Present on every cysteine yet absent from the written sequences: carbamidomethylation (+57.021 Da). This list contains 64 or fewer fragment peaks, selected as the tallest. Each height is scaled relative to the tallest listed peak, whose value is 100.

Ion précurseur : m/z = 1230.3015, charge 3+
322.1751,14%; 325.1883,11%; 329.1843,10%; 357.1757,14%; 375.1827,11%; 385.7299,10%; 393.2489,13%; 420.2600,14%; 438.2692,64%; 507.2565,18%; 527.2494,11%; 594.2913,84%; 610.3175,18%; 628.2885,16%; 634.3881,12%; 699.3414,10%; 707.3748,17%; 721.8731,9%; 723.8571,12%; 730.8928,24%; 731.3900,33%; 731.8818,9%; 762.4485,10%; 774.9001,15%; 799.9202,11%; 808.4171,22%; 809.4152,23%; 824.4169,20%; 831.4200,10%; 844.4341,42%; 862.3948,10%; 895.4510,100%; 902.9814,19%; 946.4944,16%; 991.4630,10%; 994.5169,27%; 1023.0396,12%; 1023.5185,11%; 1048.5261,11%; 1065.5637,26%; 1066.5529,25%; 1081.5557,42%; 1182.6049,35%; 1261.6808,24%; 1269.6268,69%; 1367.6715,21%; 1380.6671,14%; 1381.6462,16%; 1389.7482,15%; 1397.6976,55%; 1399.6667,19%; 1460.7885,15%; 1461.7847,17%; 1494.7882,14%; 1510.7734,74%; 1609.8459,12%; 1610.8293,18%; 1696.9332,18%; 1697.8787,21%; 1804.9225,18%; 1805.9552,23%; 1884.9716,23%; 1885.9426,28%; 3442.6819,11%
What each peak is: {"322.1751": "b3-NH3", "325.1883": "int(PVQ)", "393.2489": "int(PVPV)", "420.2600": "b4-H2O", "438.2692": "b4", "507.2565": "y4", "594.2913": "y5", "628.2885": "int(PVQSDT)", "634.3881": "b6", "699.3414": "y13++", "707.3748": "y6", "762.4485": "b7", "808.4171": "y7", "809.4152": "y7 iso1", "895.4510": "y8", "946.4944": "b9-H2O", "994.5169": "y9", "1048.5261": "b10-NH3", "1065.5637": "b10", "1081.5557": "y10", "1182.6049": "y11", "1261.6808": "b12", "1269.6268": "y12", "1380.6671": "y13-NH3", "1389.7482": "b13", "1397.6976": "y13", "1460.7885": "b14", "1461.7847": "b14 iso1", "1510.7734": "y14", "1609.8459": "y15", "1804.9225": "b18", "1884.9716": "y18"}
What it could be:
  QIPVPVQSDTPVQASSAVSTSVIQSTSVSTISCSIK - 99%
PTMs: only the fixed ones
Chemical formula: C156H266N42O58S
Calculated mass: 3687.8877 Da
Matched intensity: 63%
Bonds covered: 20 of 35
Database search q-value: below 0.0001
Precursor neutral mass: 3687.883 Da

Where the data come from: The sample is from Cricetulus griseus. Sample details: strain: CHO-K1 (monoclonal antibody producing); material: cells; medium: SFM-II; treatment: 37 °C (no shift). The proteins were cleaved with trypsin. Measured on Orbitrap Eclipse (HCD).